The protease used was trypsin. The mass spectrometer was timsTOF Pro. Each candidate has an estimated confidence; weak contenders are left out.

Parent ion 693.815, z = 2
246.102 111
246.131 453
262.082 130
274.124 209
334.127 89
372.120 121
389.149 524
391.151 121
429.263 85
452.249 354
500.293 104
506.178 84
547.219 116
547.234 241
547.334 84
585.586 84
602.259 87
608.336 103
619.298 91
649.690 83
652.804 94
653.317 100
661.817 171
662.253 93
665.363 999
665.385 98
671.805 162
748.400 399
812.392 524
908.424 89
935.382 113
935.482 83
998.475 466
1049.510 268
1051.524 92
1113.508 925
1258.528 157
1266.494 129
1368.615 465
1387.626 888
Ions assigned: 452.25 y4, 608.34 y6, 665.36 y7, 812.39 y8, 998.48 y9, 1113.51 y10, 274.12 b2, 389.15 b3, 935.38 b8, 748.40 y8-CH4SO, 1049.51 y10-CH4SO, 246.13 a2, 661.82 parent-CH4SO++
Proposed sequence: C[Carbamidomethyl]IDWM[Oxidation]GGVGFTK, very strong
Modifications: carbamidomethylation on C1 and oxidation on M5 | Formula: C61H91N15O18S2 | Calculated monoisotopic mass: 1385.6108 Da | Matched intensity: 57% | Cleavages seen: 6 of 11 | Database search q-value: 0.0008